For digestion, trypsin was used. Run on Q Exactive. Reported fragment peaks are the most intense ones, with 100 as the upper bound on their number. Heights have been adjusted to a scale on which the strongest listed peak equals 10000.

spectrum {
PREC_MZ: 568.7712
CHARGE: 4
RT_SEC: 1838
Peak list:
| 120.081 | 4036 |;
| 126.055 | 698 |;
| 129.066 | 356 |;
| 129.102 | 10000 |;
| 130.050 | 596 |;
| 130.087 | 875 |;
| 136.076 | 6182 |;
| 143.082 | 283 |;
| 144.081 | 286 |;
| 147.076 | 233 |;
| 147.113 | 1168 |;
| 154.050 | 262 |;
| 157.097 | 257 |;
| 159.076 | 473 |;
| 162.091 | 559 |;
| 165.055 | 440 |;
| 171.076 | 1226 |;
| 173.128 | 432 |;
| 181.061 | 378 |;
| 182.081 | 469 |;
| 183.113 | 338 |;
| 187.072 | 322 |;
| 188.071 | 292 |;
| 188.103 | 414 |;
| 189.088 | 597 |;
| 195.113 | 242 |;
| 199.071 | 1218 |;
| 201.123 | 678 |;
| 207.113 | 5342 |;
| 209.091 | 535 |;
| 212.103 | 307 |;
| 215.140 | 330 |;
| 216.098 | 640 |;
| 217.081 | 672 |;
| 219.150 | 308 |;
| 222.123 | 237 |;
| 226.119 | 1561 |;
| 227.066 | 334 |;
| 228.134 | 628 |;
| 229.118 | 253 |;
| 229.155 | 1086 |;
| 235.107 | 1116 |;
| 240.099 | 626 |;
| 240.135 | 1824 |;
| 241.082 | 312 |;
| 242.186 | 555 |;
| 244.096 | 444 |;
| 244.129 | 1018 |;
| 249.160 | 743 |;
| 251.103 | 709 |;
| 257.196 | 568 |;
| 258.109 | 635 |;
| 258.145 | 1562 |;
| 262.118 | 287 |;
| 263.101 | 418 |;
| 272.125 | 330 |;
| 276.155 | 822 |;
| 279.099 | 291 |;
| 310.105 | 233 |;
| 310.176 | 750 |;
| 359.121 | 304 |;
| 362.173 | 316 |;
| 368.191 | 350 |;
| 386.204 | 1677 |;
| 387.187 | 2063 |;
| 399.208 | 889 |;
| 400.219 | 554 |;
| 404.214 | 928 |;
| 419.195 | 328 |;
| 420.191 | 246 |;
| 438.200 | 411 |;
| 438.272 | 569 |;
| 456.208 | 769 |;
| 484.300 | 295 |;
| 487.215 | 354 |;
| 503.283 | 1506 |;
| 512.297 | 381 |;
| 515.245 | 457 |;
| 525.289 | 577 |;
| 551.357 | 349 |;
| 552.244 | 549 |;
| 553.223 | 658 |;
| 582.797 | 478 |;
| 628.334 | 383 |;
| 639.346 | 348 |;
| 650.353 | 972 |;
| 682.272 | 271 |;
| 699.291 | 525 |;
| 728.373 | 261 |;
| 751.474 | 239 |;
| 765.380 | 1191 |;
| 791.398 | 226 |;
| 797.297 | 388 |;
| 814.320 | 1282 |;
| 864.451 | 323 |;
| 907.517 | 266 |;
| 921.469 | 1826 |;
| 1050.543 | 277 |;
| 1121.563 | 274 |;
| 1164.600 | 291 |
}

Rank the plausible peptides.
ESEKNEDYLDKGVDFVQEK, probability 99%

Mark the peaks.
y1 = 147.113, y2 = 276.155, y3 = 404.214, y4 = 503.283, y5 = 650.353, y6 = 765.380, y7 = 864.451, y8 = 921.469, y9++ = 525.289, y10 = 1164.600, y10++ = 582.797, y11++ = 639.346, b2 = 217.081, y1-H2O = 129.102, y1-NH3 = 130.087, y2-H2O = 258.145, y3-H2O = 386.204, y3-NH3 = 387.187, b2-H2O = 199.071, b4-H2O = 456.208, b6-H2O = 699.291, b7-H2O = 814.320, a2 = 189.088, int(GVD) = 272.125, int(NED) = 359.121, int(VDF) = 362.173, int(DKGV) = 400.219, int(GVDF) = 419.195, int(KNED) = 487.215, F immonium = 120.081, Y immonium = 136.076

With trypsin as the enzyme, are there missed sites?
2; cleavage was missed after K4 and K11.

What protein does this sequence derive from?
DNA damage-responsive protein 48 (AA0117_g6014, A0A177DPF2, Alternaria alternata), residues 55 to 73.

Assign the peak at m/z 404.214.
That peak, m/z 404.214, is y3: the last 3 residues (QEK), charge 1+.

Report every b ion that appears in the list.
b2.